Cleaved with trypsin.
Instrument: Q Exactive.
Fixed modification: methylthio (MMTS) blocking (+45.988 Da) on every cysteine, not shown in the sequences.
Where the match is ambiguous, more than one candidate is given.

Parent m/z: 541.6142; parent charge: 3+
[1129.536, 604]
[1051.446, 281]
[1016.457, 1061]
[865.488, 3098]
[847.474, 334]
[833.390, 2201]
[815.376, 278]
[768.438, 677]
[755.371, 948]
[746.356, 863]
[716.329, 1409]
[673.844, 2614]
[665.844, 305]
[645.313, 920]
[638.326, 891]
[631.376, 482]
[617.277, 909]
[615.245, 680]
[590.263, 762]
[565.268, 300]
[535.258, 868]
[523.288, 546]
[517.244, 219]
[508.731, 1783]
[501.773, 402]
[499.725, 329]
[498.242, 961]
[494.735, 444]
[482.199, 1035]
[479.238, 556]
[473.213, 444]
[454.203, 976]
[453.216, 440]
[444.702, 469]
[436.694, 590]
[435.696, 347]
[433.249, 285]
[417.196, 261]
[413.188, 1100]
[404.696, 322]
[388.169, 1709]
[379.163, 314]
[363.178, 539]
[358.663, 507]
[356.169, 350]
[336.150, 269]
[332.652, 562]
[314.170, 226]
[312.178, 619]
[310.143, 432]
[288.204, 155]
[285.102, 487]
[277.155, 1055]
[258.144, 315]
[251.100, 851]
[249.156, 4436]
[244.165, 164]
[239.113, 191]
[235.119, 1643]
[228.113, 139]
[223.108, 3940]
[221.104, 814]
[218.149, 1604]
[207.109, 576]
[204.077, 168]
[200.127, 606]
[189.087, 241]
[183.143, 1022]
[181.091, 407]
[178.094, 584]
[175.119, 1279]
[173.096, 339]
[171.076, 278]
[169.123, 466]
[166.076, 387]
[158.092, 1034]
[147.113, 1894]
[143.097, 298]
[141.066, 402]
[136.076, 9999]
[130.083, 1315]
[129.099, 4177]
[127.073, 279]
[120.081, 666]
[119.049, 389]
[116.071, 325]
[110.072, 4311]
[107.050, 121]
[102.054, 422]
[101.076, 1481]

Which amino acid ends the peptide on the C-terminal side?
Residue: lysine (K).

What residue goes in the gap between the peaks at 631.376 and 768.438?
gap=137.062; residue=histidine (H); residue mass=137.059

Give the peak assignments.
147.113 → y1+
218.149 → y2+
631.376 → y6+
768.438 → y7+
865.488 → y8+
433.249 → y8++
501.773 → y9++
638.326 → y12++
673.844 → y13++
755.371 → y14++
277.155 → b2+
847.474 → y8-H2O+
249.156 → a2+
379.163 → int. YAGS
535.258 → int. PHTAQ
102.054 → imm. E
110.072 → imm. H
136.076 → imm. Y

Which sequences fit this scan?
1) IYAGSEHPHTAQIAK (99%)

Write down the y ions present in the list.
y1, y2, y6, y7, y8, y9, y12, y13 and y14.

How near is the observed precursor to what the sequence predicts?
Taking 541.6144 as the calculated m/z, the error equals -0.3 ppm.

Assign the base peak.
m/z 136.076 = imm. Y; the immonium ion of tyrosine.

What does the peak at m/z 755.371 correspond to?
The peak at m/z 755.371 is assigned to y14++, which represents the last 14 residues (YAGSEHPHTAQIAK), charge 2+.